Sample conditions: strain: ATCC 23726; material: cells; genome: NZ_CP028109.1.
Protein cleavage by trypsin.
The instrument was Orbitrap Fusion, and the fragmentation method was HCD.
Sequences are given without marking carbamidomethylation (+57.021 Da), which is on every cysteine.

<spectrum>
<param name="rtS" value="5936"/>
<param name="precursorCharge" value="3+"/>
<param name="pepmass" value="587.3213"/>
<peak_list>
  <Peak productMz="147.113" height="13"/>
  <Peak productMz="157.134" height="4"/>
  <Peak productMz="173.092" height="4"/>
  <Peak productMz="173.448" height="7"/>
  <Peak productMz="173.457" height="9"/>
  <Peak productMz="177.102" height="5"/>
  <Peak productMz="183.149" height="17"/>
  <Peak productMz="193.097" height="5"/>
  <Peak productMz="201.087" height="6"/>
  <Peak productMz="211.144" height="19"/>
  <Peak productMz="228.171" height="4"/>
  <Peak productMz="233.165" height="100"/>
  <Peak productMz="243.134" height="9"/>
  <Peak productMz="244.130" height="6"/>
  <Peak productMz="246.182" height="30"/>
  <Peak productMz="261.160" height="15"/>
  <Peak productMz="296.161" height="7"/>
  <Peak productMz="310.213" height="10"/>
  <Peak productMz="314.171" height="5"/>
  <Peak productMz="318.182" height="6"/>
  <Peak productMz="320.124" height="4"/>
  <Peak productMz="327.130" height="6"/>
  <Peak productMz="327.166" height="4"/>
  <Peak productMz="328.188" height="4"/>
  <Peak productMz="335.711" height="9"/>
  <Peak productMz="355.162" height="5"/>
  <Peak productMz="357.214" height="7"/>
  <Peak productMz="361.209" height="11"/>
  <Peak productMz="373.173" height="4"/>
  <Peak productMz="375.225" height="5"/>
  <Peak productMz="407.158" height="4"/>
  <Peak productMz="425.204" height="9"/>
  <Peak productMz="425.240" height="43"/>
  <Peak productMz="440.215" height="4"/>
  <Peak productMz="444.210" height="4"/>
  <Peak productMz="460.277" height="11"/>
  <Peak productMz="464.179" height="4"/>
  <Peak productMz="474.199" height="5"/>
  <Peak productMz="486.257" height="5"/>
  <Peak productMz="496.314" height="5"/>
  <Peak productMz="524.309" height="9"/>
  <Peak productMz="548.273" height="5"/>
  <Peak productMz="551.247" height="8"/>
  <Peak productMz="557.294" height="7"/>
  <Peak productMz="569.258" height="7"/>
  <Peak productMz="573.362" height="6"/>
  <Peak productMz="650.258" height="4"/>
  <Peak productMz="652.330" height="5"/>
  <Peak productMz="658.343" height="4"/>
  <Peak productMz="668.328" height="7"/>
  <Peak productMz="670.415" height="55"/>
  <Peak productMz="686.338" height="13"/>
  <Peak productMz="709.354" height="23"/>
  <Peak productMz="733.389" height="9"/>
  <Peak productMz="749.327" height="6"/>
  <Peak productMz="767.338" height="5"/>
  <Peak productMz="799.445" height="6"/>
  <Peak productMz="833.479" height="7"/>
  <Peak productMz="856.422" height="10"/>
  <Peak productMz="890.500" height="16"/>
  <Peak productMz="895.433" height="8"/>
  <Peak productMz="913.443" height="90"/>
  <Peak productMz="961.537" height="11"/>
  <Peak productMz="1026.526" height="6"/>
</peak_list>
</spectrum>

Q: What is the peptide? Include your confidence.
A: EALESGVIAGYPLVDVK (prob. 0.99)

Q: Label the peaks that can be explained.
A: y6+ 670.415, PLVD internal 425.240, y2+ 246.182, y8+ 890.500, y1+ 147.113, b7+ 686.338, y9+ 961.537, y4+ 460.277, y3+ 361.209, PLV internal 310.213, b4-H2O+ 425.204, PLVDV internal 524.309, y6++ 335.711, b7-H2O+ 668.328, SGVI internal 357.214, y7+ 833.479, b6-H2O+ 569.258, b3-H2O+ 296.161, y5+ 573.362, b2+ 201.087, SGV internal 244.130, b3+ 314.171, a7+ 658.343, y2-H2O+ 228.171, ESGV internal 373.173, LVD internal 328.188, a2+ 173.092

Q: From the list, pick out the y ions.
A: y1, y2, y3, y4, y5, y6, y7, y8 and y9.